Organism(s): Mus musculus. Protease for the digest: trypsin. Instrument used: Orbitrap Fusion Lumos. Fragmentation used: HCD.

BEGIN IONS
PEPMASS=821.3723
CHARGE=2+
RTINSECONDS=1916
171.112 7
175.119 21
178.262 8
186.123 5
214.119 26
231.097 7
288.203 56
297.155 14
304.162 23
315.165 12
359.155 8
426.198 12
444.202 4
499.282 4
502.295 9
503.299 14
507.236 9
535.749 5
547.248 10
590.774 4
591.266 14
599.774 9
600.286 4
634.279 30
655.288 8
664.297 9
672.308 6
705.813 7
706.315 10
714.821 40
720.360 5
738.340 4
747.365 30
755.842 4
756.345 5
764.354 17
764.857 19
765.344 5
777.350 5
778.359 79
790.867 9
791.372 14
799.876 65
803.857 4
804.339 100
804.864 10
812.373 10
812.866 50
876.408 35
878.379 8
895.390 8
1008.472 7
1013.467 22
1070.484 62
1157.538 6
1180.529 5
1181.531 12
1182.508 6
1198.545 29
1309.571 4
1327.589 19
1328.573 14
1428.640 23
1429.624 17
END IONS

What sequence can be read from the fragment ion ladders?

The precursor's neutral mass is 1640.730 Da, given m/z 821.3723 and charge 2+.

The y series goes from the C-terminus, and its starting value is water plus a proton (19.018):
y1 175.119: +156.101 = R
y2 304.162: +129.043 = E
y4 547.248: +243.086 = a gap that could be D + Q, or E + N, or G + W
y5 634.279: +87.031 = S
y6 747.365: +113.086 = L/I
y7 876.408: +129.043 = E
y8 1013.467: +137.059 = H
y9 1070.484: +57.017 = G
y10 1198.545: +128.061 = Q
y11 1327.589: +129.044 = E
y12 1428.640: +101.051 = T
Spacing between the final y ion and MH+: 213.10 = a gap that could be N + V

b series (read from the N-terminus; start 1.007, a proton):
b2 214.119: +213.112 = a gap that could be G + R, or N + V
b3 315.165: +101.046 = T
b ion 895.390: +580.225 = residues not identified by this step
b ion 1008.472: +113.082 = L/I

These steps get as far as <213.112>TEQGHELS<243.086>ER, leaving the gaps open. L stands for leucine or isoleucine, which have the same mass.

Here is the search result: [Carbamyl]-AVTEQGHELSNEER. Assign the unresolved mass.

The gap of 213.112 is [Carbamyl]-AV, calculated 213.111.
The gap of 243.086 is NE, calculated 243.086.
The whole peptide comes to 1640.739 Da, against 1640.730 measured.

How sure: high, 85%
Assigned peaks:
* 1070.48 = y9
* 812.87 = precursor-NH3++
* 714.82 = y12++
* 876.41 = y7
* 634.28 = y5
* 747.37 = y6
* 1198.55 = y10
* 214.12 = b2
* 304.16 = y2
* 1428.64 = y12
* 1013.47 = y8
* 175.12 = y1
* 764.86 = y13++ isotope
* 1327.59 = y11
* 764.35 = y13++
* 297.16 = b3-H2O
* 591.27 = y10-NH3++
* 1181.53 = y10-NH3
* 426.20 = b4-H2O
* 315.17 = b3
* 547.25 = y4
* 706.32 = y12-NH3++
* 812.37 = precursor-H2O++
* 507.24 = y8++
* 599.77 = y10++
* 664.30 = y11++
* 359.16 = internal-TEQ
* 895.39 = b8
* 655.29 = y11-H2O++
* 705.81 = y12-H2O++
* 231.10 = internal-TE
* 1008.47 = b9
* 535.75 = y9++
* 756.35 = y13-NH3++ isotope
* 186.12 = a2
* 1180.53 = y10-H2O
* 755.84 = y13-NH3++
* 1309.57 = y11-H2O
* 590.77 = y10-H2O++